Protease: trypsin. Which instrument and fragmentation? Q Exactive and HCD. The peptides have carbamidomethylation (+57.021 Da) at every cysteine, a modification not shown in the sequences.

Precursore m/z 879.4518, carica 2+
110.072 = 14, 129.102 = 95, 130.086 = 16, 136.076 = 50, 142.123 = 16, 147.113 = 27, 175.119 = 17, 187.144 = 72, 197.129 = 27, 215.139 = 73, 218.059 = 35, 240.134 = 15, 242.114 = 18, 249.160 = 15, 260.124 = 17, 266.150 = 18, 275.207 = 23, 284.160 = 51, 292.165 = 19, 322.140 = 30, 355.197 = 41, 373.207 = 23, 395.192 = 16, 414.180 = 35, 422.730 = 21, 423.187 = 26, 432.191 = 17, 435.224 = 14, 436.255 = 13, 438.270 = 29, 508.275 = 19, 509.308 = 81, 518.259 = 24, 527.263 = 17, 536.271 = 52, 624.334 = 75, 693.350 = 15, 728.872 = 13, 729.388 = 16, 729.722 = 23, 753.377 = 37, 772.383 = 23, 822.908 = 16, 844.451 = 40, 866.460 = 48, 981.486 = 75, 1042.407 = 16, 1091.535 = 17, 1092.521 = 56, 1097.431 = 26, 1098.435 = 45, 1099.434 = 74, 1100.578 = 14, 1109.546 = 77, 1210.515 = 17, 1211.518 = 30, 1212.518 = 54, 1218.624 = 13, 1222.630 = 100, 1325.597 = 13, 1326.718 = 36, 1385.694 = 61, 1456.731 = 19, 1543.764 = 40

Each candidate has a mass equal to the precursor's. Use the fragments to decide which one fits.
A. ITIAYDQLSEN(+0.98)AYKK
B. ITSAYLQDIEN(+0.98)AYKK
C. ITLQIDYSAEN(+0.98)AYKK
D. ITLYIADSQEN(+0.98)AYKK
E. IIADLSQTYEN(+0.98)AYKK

B, namely ITSAYLQDIEN(+0.98)AYKK.

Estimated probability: 99%
Marked peaks: y1 147.113, y2 275.207, y3 438.270, y4 509.308, y5 624.334, y6 753.377, y7 866.460, y8 981.486, y9 1109.546, y10 1222.630, y11 1385.694, y11(2+) 693.350, y12 1456.731, y12(2+) 728.872, y13 1543.764, y13(2+) 772.383, y14(2+) 822.908, b2 215.139, b4 373.207, b5 536.271, y1-18 129.102, y1-17 130.086, y9-18 1091.535, y9-17 1092.521, b2-18 197.129, b3-18 284.160, b4-18 355.197, b5-18 518.259, a2 187.144, a5 508.275, internal TSA-18 242.114, internal TSA 260.124, internal YK 292.165, internal SAY 322.140, internal TSAY 423.187, internal SAYL 435.224, imm Y 136.076